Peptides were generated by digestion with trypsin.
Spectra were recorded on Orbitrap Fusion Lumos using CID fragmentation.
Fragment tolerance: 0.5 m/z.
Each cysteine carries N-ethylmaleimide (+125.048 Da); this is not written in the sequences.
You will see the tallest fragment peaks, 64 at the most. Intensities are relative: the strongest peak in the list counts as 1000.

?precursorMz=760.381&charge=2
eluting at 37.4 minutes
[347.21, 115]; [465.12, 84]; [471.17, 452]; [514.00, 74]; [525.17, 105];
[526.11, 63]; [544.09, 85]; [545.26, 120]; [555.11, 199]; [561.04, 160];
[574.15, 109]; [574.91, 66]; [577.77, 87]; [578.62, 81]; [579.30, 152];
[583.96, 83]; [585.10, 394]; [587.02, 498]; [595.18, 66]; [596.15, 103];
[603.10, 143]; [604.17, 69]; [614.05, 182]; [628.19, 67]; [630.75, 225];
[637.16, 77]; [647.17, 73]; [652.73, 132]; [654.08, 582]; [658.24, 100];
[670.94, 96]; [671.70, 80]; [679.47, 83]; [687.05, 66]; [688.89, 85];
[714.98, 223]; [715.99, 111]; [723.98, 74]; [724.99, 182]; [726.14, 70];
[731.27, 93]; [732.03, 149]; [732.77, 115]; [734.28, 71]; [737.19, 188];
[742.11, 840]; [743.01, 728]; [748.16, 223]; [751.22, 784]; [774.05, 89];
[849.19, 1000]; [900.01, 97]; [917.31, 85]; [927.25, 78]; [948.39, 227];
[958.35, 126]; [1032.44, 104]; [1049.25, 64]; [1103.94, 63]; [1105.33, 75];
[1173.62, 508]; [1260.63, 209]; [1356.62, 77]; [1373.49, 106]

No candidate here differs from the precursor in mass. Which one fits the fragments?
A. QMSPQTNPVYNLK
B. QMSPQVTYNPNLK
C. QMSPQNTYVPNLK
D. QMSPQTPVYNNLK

Option B, QMSPQVTYNPNLK.

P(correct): 0.99
Peaks accounted for: 471.17 (y4), 585.10 (y5 +N), 748.16 (y6 +Y), 849.19 (y7 +T), 948.39 (y8 +V), 1173.62 (y10 +PQ), 587.02 (y10++), 1260.63 (y11 +S), 630.75 (y11++), 347.21 (b3 +QMS), 1049.25 (b9), 1373.49 (b12 +PNL), 731.27 (y6-NH3), 555.11 (b5-NH3), 654.08 (b6-NH3), 917.31 (b8-H2O), 1032.44 (b9-NH3), 1356.62 (b12-NH3), 544.09 (a5), 751.22 (precursor-H2O++)